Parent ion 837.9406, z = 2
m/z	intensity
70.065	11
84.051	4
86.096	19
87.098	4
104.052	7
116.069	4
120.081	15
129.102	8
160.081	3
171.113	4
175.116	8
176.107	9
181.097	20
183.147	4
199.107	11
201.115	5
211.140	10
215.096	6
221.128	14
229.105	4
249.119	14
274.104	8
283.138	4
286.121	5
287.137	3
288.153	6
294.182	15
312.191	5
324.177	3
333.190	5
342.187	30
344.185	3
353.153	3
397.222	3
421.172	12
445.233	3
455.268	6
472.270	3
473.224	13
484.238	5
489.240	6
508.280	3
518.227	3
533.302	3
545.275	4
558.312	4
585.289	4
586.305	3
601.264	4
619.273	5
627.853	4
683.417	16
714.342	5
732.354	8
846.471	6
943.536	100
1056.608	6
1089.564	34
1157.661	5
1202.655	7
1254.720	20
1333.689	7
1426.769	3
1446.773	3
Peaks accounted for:
175.116	y(1)
508.280	y(4)
1089.564	y(9)
545.275	y(9)²⁺
1202.655	y(10)
1333.689	y(11)
1446.773	y(12)
229.105	b(2)
342.187	b(3)
473.224	b(4)
586.305	b(5)
344.185	y(3)-NH3
324.177	b(3)-H2O
445.233	a(4)
558.312	a(5)
455.268	PIML internal
70.065	P immonium
86.096	L/I immonium
104.052	M immonium
120.081	F immonium
87.098	L/I immonium+i
Best candidate: MPIMLPNQEIFVSR
P(correct): 0.90
Alternative assignments: n/a
Explained intensity: 32% | Measured neutral mass: 1673.867 Da | Stretches of unproven order: M1-P2, P6-I10, F11-S13

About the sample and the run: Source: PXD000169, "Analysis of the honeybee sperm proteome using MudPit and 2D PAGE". Sample organism: Apis mellifera. Sample details: material: sperm; time: adult male, 2-3 weeks after emergence; method: MudPIT, strong cation exchange then C18, Agilent QTOF. Proteins were digested with trypsin.